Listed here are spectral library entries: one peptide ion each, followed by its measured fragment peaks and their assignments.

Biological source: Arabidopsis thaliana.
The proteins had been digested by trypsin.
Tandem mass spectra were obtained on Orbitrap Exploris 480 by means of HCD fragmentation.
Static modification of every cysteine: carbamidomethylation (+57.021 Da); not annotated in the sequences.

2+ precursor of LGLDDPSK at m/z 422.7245
120.079 [0.20]
129.100 [0.48] [y1-H2O]
130.085 [0.16] [y1-NH3]
133.018 [0.16]
136.074 [0.19]
143.116 [0.18] [a2]
147.111 [0.29] [y1]
171.110 [0.24] [b2]
187.141 [0.22]
231.108 [0.17]
234.142 [0.20] [y2]
234.572 [0.14]
237.068 [0.19]
248.158 [0.16]
262.148 [0.17]
267.050 [0.18]
331.193 [0.99] [y3]
446.222 [0.22] [y4]
583.357 [0.21]
643.314 [0.19]
674.326 [0.24] [y6]
731.343 [1.00] [y7]
Conf.: 0.99

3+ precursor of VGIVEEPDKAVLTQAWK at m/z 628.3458
120.079 [0.22]
129.100 [1.00] [a2]
130.063 [0.18]
136.074 [0.23]
143.116 [0.28]
147.111 [0.47] [y1]
157.096 [0.29] [b2]
159.090 [0.61] [imm. W]
159.110 [0.83]
173.126 [0.20]
183.146 [0.21]
185.162 [0.39]
187.105 [0.23]
201.119 [0.13]
217.079 [0.51]
221.126 [0.26]
229.114 [0.31]
270.178 [0.48] [b3]
283.136 [0.16]
298.477 [0.13]
333.189 [0.24] [y2]
341.177 [0.26] [int. PDK]
385.731 [0.15]
543.591 [0.12]
547.935 [0.18]
633.327 [0.21] [y5]
684.354 [0.21] [y12-H2O++]
728.383 [0.18]
739.313 [0.17]
746.409 [0.28] [y6]
757.884 [0.15] [y13++]
758.385 [0.21] [y13++ iso1]
807.417 [0.40] [y14++]
845.483 [0.19] [y7]
892.460 [0.28] [y16++]
892.978 [0.26]
916.522 [0.27] [y8]
917.496 [0.18]
924.510 [0.18]
1236.181 [0.16]
1256.669 [0.26] [y11]
1802.944 [0.16]
Conf.: 0.99

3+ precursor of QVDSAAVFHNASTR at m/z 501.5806
120.079 [0.17] [imm. F]
129.053 [0.12]
129.064 [0.10]
129.100 [1.00]
130.084 [0.22]
131.068 [0.16]
136.074 [0.36]
143.116 [0.12]
147.111 [0.31]
149.078 [0.19]
163.272 [0.08]
175.069 [0.10]
175.117 [0.16] [y1]
182.127 [0.12]
183.110 [0.47]
185.162 [0.18]
187.070 [0.08]
187.105 [0.18]
197.077 [0.10]
197.163 [0.16]
200.136 [0.17] [a2]
201.122 [0.10]
205.102 [0.11]
207.110 [0.09]
208.111 [0.10]
211.104 [0.11] [b2-NH3]
228.130 [0.08] [b2]
248.157 [0.09]
253.090 [0.18]
256.088 [0.13]
262.134 [0.13]
272.167 [0.49]
274.100 [0.12] [int. DSA]
292.100 [0.10]
306.097 [0.27]
315.103 [0.13]
343.167 [0.22] [y6++]
345.134 [0.14]
383.156 [0.12]
395.142 [0.10]
404.134 [0.25]
416.703 [0.10] [y7++]
419.711 [0.09]
425.135 [0.11]
434.227 [0.12] [y4]
441.310 [0.10]
466.238 [0.08] [y8++]
483.217 [0.09] [b5-H2O]
517.270 [0.08]
544.295 [0.08]
544.792 [0.10]
548.273 [0.38] [y5]
554.251 [0.15] [b6-H2O]
629.303 [0.09] [y12-H2O++]
636.308 [0.22]
637.300 [0.08]
638.309 [0.13] [y12++]
685.330 [0.33] [y6]
704.364 [0.12]
710.316 [0.11]
832.398 [0.31] [y7]
931.465 [0.09] [y8]
1002.512 [0.09] [y9]
1388.391 [0.08]
Conf.: 0.99

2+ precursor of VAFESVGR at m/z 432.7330
120.079 [0.11] [imm. F]
128.080 [0.02]
129.100 [0.07]
136.074 [0.03]
136.998 [0.02]
143.116 [0.09] [a2]
146.090 [0.03]
149.043 [0.03]
151.039 [0.03]
167.053 [0.03]
169.050 [0.02]
171.111 [0.06] [b2]
172.975 [0.03]
175.116 [0.04] [y1]
191.114 [0.02]
197.078 [0.03]
208.950 [0.75]
210.947 [1.00]
212.944 [0.12]
215.111 [0.02] [y2-NH3]
237.071 [0.04]
249.120 [0.03]
277.118 [0.02]
286.980 [0.03]
287.411 [0.02]
318.916 [0.02]
320.915 [0.18]
322.912 [0.13]
343.011 [0.03]
344.011 [0.08]
344.972 [0.07]
345.971 [0.11]
346.968 [0.06]
360.023 [0.07]
361.023 [0.13]
362.022 [0.31]
363.019 [0.11]
414.859 [0.08]
415.029 [0.07]
417.031 [0.02]
418.235 [0.08] [y4]
451.135 [0.04]
547.274 [0.07] [y5]
694.339 [0.15] [y6]
765.377 [0.08] [y7]
Conf.: 0.99